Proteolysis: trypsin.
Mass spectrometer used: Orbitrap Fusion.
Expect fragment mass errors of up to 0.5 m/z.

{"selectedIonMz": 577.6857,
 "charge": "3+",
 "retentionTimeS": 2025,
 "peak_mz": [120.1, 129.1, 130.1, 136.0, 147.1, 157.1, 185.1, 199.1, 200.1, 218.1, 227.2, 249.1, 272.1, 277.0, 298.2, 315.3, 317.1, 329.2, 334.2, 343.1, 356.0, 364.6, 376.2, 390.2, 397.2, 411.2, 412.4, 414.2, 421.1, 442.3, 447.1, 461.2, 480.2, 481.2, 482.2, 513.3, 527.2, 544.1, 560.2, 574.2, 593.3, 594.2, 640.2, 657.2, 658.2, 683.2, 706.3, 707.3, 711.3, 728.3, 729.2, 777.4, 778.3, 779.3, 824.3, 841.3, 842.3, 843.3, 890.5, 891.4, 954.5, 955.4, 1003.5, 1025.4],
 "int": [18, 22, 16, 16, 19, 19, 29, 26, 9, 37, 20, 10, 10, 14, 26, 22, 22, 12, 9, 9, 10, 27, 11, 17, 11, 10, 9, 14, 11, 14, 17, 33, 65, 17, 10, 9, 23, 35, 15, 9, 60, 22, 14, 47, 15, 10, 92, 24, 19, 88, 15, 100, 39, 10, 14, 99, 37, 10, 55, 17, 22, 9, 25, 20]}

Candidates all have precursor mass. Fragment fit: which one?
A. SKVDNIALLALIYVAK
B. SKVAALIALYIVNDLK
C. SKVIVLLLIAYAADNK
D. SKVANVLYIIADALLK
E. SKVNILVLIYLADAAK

SKVDNIALLALIYVAK, choice A. How many b and y ions match? 20 for A, 3 for B, 6 for C, 2 for D and 5 for E.

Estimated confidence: high
Marked peaks: 129.1 y1-H2O, 136.0 imm Y, 147.1 y1, 218.1 y2, 317.1 y3, 329.2 b6++, 364.6 b7++, 421.1 b8++, 480.2 y4, 481.2 y4 13C, 513.3 b10++, 527.2 b5-NH3, 544.1 b5, 593.3 y5, 657.2 b6, 658.2 b6 13C, 706.3 y6, 707.3 y6 13C, 711.3 b7-NH3, 728.3 b7, 729.2 b7 13C, 777.4 y7, 778.3 y7 13C, 841.3 b8, 842.3 b8 13C, 890.5 y8, 891.4 y8 13C, 954.5 b9, 955.4 b9 13C, 1003.5 y9, 1025.4 b10